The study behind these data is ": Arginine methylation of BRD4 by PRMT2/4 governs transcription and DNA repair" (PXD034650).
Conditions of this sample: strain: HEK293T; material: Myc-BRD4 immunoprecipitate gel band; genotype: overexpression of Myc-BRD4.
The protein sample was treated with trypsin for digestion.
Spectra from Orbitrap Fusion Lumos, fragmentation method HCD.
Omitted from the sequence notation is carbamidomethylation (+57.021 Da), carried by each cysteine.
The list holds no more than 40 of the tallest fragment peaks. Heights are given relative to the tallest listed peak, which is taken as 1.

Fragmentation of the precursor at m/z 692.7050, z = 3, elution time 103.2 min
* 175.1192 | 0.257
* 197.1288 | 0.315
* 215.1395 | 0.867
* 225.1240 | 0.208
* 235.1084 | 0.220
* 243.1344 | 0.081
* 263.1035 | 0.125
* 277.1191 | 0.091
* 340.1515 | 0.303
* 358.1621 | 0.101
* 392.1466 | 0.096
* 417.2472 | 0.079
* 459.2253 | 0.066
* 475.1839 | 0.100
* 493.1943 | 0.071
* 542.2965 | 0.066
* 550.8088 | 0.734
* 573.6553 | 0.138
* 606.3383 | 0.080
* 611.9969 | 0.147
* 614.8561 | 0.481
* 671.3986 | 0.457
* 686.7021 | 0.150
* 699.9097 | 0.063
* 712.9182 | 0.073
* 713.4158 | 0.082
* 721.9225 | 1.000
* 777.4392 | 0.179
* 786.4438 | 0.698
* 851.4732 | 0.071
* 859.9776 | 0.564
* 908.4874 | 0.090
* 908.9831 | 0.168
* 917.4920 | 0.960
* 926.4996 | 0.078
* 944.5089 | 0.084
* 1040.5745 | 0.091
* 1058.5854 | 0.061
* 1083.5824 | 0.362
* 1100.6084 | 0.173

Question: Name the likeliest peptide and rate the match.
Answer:
- EIDFETLKPSTLRELER (very high, 99%)

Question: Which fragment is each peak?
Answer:
721.9225 y12^2+
917.4920 y15^2+
215.1395 a2
550.8088 y9^2+
786.4438 y13^2+
859.9776 y14^2+
614.8561 y10^2+
671.3986 y11^2+
1083.5824 y9-17
340.1515 b3-18
175.1192 y1
235.1084 internal DF-28
225.1240 b2-18
777.4392 y13-18^2+
1100.6084 y9
908.9831 y15-17^2+
686.7021 precursor-18^3+
611.9969 y15^3+
573.6553 y14^3+
263.1035 internal DF
358.1621 b3
392.1466 internal DFE
277.1191 internal FE
908.4874 y15-18^2+
713.4158 y12-17^2+
243.1344 b2
606.3383 y10-17^2+
417.2472 y3
712.9182 y12-18^2+
493.1943 internal DFET
851.4732 y14-17^2+
542.2965 y9-17^2+